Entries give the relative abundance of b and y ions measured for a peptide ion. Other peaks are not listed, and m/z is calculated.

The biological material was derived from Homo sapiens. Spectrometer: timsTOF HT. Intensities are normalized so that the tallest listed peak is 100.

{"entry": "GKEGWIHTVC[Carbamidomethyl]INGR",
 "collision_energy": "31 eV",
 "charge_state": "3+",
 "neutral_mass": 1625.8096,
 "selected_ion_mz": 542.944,
 "mass_to_charge": [455.233,404.709,535.282,656.833,315.166,718.366,721.354,671.351,478.740,628.322,619.298,819.414,956.473,459.267,558.267,808.410,372.188,346.183],
 "h": [100.0,89.8,89.1,64.0,62.6,55.1,55.1,53.8,49.7,44.9,40.8,40.8,40.8,39.5,36.1,29.9,24.5,23.1],
 "annotation": ["b8^2","b7^2","y9^2","y11^2","b3","y6","y12^2","b6","y8^2","y10^2","y5","y7","y8","y4","b5","b7","b4","y3"]}

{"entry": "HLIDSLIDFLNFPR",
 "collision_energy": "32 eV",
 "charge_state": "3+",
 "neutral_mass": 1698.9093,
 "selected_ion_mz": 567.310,
 "mass_to_charge": [1054.557,679.377,566.293,533.283,251.150,419.240,272.172,1021.547,907.488,793.436,792.461,646.367,527.782,479.261,1167.641,908.462],
 "h": [100.0,97.4,87.2,69.2,65.4,64.1,62.8,61.5,60.3,57.7,55.1,52.6,44.9,43.6,42.3,38.5],
 "annotation": ["b9","b6","b5","y4","b2","y3","y2","y8","b8","y6","b7","y5","b9^2","b4","b10","y7"]}

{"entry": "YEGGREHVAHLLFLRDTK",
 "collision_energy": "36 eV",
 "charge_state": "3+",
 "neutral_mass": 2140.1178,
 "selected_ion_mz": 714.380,
 "mass_to_charge": [681.849,947.490,892.525,415.183,568.765,625.307,999.464,779.441,464.717,571.838,1213.705,1005.609,928.427],
 "h": [100.0,81.2,79.5,70.5,65.6,64.7,60.6,58.2,53.3,28.7,28.7,23.8,22.1],
 "annotation": ["b12^2","b16^2","y7","b7^2","b10^2","b11^2","b9","y6","b8^2","y9^2","y10","y8","b8"]}

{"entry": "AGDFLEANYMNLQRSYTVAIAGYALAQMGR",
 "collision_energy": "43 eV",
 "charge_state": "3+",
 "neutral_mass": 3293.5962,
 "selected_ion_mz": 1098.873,
 "mass_to_charge": [1221.641,1129.549,1037.520,633.288,704.325,1193.578,675.361,966.483,746.398,562.277,1150.604,1157.593],
 "h": [100.0,54.5,50.9,50.0,45.5,41.8,38.2,33.6,30.9,24.5,24.5,23.6],
 "annotation": ["y12","b20^2","y10","b6","b7","b22^2","y6","y9","y7","y5","y11","y21^2"]}

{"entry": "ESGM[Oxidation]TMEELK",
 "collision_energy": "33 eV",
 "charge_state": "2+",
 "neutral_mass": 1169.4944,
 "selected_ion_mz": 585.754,
 "mass_to_charge": [389.239,649.323,954.427,750.370,1041.459,897.406,518.282],
 "h": [100.0,92.3,92.3,73.1,69.2,59.6,53.9],
 "annotation": ["y3","y5","y8","y6","y9","y7","y4"]}

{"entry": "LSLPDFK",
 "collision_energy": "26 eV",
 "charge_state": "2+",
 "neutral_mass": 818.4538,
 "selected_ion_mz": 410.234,
 "mass_to_charge": [506.261,706.377,409.208,526.287,619.345,294.181],
 "h": [100.0,82.1,75.4,67.6,64.8,59.8],
 "annotation": ["y4","y6","y3","b5","y5","y2"]}

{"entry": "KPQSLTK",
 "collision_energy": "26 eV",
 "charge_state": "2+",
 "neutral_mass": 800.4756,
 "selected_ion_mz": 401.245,
 "mass_to_charge": [673.388,448.277,354.214,248.160,361.245,554.330,441.246,655.377,576.335],
 "h": [100.0,94.9,64.3,54.0,49.6,48.2,45.3,42.3,37.2],
 "annotation": ["y6","y4","b3","y2","y3","b5","b4","b6","y5"]}

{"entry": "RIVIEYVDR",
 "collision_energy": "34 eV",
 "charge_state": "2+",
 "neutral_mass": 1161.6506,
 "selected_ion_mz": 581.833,
 "mass_to_charge": [988.546,290.146,552.278,794.404,611.388,681.320,1006.557,893.473,369.261,873.519,774.451],
 "h": [100.0,83.2,76.6,72.0,58.0,58.0,58.0,54.2,46.7,35.5,28.0],
 "annotation": ["b8","y2","y4","y6","b5","y5","y8","y7","b3","b7","b6"]}

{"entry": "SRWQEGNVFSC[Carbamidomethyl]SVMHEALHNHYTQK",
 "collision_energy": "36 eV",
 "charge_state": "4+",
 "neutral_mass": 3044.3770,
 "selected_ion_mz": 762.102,
 "mass_to_charge": [858.385,971.438,957.454,1044.973,847.907,479.230,927.922,804.391,558.278,754.857,790.384,676.341,744.342,596.281,1003.436,927.443,430.220,689.337,344.164,687.321,967.917,552.765,279.643,376.219,539.282,1104.522,372.675,1191.554,464.225,244.140,1094.507,1040.527,769.346,1240.607,1111.564,520.767,1377.666,395.696,620.807,1185.529,1438.617,338.674,1351.585,1180.039,1059.978,429.696,1508.706,903.396,834.867,1151.528,275.171,556.286,676.296,1308.590,1244.560,1128.507,719.812],
 "h": [100.0,58.6,49.4,48.2,41.0,37.8,28.4,28.1,26.5,21.5,17.8,17.7,15.3,14.3,14.3,13.7,13.6,13.6,11.8,11.8,11.7,11.5,11.3,11.3,9.3,9.3,8.4,7.5,6.8,6.3,6.3,6.2,6.0,5.7,5.5,5.2,4.7,4.7,4.7,4.7,4.4,4.4,4.4,4.3,4.0,3.9,3.9,3.7,3.5,3.2,2.7,2.6,2.5,2.2,2.1,1.9,1.8],
 "annotation": ["b7","y16^2","b8","y17^2","y14^2","b8^2","y15^2","y13^2","b4","y12^2","y6","y5","b6","b10^2","b17^2","y7","b3","y11^2","b5^2","b5","b16^2","b9^2","b4^2","y3","y4","b9","b6^2","b10","y7^2","b2","y18^2","y8","b13^2","y10","y9","y8^2","y11","y6^2","y10^2","b20^2","b12","y5^2","b11","y20^2","b18^2","b7^2","y12","b15^2","b14^2","y19^2","y2","y9^2","b11^2","y22^2","y21^2","b19^2","b12^2"]}

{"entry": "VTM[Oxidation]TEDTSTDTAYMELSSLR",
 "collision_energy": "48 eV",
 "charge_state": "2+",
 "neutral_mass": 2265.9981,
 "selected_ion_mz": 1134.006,
 "mass_to_charge": [348.159,1473.689,693.276,835.434,575.351,794.324,881.356,704.394,998.498,1069.535],
 "h": [100.0,86.8,76.5,76.5,70.6,61.8,54.4,51.5,51.5,45.6],
 "annotation": ["b3","y13","b6","y7","y5","b7","b8","y6","y8","y9"]}